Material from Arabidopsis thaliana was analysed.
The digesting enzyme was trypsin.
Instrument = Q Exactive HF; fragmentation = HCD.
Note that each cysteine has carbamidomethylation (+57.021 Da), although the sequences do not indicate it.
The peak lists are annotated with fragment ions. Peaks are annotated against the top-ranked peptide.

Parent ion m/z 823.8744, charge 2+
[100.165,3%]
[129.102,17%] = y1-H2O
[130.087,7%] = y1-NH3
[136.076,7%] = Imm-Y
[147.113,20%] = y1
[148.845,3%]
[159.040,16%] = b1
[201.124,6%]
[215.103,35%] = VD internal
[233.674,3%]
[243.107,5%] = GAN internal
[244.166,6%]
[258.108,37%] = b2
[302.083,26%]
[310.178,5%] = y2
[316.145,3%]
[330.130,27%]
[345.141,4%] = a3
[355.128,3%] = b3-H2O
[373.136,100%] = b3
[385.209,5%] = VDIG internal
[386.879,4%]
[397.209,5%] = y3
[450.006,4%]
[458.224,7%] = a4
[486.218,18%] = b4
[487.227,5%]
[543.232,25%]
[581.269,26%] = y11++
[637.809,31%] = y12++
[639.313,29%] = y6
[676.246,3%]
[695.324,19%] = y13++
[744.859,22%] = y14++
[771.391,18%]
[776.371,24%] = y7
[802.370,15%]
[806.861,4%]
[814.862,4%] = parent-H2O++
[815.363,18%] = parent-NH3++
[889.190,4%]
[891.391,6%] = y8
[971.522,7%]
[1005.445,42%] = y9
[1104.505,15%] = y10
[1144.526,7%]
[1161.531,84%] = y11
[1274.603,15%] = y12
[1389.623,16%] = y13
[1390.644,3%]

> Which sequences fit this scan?
- [Carbamyl]-DVDIGVNDHGANSYK [90%]

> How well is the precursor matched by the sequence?
The deviation from the calculated m/z of 823.8739 is +0.6 ppm.